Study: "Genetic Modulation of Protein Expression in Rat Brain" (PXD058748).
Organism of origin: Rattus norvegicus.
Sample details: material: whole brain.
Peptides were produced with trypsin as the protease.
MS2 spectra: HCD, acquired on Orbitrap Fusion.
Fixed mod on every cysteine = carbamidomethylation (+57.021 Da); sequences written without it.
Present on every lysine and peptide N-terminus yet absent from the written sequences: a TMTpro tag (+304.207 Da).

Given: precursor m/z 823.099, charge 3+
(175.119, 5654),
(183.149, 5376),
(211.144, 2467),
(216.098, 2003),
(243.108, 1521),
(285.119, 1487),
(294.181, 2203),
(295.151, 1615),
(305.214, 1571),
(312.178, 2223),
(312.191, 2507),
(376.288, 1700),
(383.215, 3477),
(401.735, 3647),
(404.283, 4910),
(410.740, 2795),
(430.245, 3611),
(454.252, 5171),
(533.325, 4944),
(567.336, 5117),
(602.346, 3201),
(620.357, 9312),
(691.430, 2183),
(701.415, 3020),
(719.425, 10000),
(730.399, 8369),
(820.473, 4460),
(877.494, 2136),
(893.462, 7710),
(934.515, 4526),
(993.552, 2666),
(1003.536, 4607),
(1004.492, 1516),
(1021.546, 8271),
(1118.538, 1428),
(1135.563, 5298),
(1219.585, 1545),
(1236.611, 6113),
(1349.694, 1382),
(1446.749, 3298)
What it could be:
  VESVTGGSPLTNQYYLAAHR (near certain)
Modifications: only the fixed ones; Molecular formula: C103[13C]7H172N28[15N]2O34; Intensity explained: 90%; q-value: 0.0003; Observed mass: 2466.275 Da; Order taken from the database: N12-Q13
Assigned peaks:
175.119 y1
312.178 y2
383.215 y3
454.252 y4
567.336 y5
730.399 y6
893.462 y7
1135.563 y9
1236.611 y10
1349.694 y11
404.283 b1
533.325 b2
620.357 b3
719.425 b4
820.473 b5
877.494 b6
934.515 b7
1021.546 b8
295.151 y2-NH3
1004.492 y8-NH3
1118.538 y9-NH3
1219.585 y10-NH3
602.346 b3-H2O
701.415 b4-H2O
1003.536 b8-H2O
376.288 a1
691.430 a4
993.552 a8
183.149 internal PL-CO
211.144 internal PL
216.098 internal TN
243.108 internal NQ
294.181 internal PLT-H2O
312.191 internal PLT
305.214 cleaved tag